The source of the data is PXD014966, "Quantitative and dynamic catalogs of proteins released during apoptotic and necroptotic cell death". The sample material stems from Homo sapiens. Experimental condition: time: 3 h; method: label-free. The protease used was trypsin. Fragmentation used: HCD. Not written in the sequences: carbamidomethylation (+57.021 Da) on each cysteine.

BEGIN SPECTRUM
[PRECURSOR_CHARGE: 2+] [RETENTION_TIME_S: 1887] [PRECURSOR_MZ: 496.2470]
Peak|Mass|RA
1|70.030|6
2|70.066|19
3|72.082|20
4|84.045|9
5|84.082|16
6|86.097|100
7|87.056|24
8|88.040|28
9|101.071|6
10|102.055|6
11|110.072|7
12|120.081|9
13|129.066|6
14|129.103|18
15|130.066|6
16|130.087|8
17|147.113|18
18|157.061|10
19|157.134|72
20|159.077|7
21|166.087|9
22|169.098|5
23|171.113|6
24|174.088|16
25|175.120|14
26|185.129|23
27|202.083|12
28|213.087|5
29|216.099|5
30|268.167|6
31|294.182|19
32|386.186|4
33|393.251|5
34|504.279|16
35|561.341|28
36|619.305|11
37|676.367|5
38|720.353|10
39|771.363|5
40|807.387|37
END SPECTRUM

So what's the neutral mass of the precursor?
Evaluating 2 × (m/z − 1.00728) gives 990.479 Da.

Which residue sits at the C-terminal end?
Lysine [K].

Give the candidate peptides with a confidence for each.
NSNDPAVFK
Match probability: 99%

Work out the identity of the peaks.
561.341,y5
88.040,imm(D)
87.056,a1
72.082,imm(V)
294.182,y2
70.066,imm(P)
147.113,y1
129.103,y1-H2O
174.088,a2
84.082,imm(K-NH3)
202.083,b2
120.081,imm(F)
130.087,y1-NH3
268.167,int PAV
393.251,y3
676.367,y6

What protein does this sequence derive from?
Platelet endothelial cell adhesion molecule (PECAM1, P16284), residues 457 to 465.

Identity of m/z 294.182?
Ion y2 is the peak at m/z 294.182: the last 2 residues (FK), charge 1+.

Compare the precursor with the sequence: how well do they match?
Theoretical m/z = 496.2458, thus error = +2.4 ppm.

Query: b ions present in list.
b2.